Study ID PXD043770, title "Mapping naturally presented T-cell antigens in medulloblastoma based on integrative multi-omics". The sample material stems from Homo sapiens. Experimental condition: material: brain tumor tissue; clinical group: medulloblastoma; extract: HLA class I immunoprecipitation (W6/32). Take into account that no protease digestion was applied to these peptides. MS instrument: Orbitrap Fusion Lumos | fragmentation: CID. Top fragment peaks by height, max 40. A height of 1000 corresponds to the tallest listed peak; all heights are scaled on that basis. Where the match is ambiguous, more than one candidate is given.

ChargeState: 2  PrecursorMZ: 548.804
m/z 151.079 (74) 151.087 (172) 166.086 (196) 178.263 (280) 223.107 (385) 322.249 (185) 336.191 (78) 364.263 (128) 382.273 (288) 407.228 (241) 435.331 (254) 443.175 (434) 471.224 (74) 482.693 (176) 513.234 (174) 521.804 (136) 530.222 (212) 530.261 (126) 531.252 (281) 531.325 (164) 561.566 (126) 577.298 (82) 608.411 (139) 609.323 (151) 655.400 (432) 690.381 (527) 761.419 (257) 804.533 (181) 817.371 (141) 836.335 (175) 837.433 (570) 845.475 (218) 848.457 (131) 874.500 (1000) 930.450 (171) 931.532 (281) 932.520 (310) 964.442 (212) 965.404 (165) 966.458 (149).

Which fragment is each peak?
166.086: y(1)+ +F; 223.107: y(2)+ +G; 336.191: y(3)+ +L; 407.228: y(4)+ +A; 577.298: b(5)+; 690.381: b(6)+ +I; 761.419: b(7)+ +A; 874.500: b(8)+ +L

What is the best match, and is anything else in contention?
KYGDLIALGF
Confidence: 99%
Close rivals: none found

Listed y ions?
y1, y2, y3 and y4.

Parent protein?
Long-chain-fatty-acid--CoA ligase ACSBG1 (ACSBG1, Q96GR2), residues 115 to 124.

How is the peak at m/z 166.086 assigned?
For m/z 166.086, the assignment is y(1)+: the last residue (F), charge 1+.

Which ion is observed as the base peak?
The peak at m/z 874.500 is the ion b(8)+, which here means the first 8 residues (KYGDLIAL), charge 1+.